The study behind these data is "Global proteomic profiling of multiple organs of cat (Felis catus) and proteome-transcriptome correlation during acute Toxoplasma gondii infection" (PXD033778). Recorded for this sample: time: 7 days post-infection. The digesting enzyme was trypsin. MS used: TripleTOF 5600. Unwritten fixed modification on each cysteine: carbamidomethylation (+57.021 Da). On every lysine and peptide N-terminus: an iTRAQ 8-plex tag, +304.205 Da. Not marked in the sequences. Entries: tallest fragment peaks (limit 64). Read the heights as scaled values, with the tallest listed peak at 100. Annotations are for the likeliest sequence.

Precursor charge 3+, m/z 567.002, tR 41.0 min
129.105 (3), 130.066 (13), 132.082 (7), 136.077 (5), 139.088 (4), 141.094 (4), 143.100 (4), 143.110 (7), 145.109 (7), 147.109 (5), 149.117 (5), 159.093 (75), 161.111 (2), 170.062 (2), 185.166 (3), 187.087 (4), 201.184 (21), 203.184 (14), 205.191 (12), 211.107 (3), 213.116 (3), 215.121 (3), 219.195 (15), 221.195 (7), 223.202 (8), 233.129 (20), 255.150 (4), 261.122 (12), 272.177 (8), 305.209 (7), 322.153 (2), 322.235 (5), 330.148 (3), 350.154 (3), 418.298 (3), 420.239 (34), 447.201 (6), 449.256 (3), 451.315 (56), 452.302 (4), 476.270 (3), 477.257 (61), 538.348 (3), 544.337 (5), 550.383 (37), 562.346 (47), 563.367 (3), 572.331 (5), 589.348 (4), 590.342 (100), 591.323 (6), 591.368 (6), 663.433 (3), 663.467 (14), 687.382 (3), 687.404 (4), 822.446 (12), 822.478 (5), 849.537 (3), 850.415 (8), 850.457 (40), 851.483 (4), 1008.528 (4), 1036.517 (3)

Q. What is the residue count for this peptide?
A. Its length is 9 residues.

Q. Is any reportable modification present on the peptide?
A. No, none to report.

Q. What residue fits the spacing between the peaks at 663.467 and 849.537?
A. The match is tryptophan (W): gap 186.070, residue mass 186.079.

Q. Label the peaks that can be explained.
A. 451.315 y1, 550.383 y2, 663.467 y3, 849.537 y4, 420.239 b1, 477.257 b2, 590.342 b3, 850.457 b5, 572.331 b3-H2O, 562.346 a3, 233.129 internal-PY-CO, 261.122 internal-PY, 447.201 internal-PYW, 136.077 immonium Y, 159.093 immonium W, 305.209 tag ion

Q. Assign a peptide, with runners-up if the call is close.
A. DGIPYWIVK, probability 0.99

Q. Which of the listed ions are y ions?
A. y1, y2, y3 and y4.

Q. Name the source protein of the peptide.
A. Cathepsin H (A0ABI7ZD04), residues 343 to 351; it is shared, with other genes numbering 4.

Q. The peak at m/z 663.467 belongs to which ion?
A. m/z 663.467 is labelled y3, which refers to the last 3 residues (IVK), charge 1+.

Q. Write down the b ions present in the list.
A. b1, b2, b3 and b5.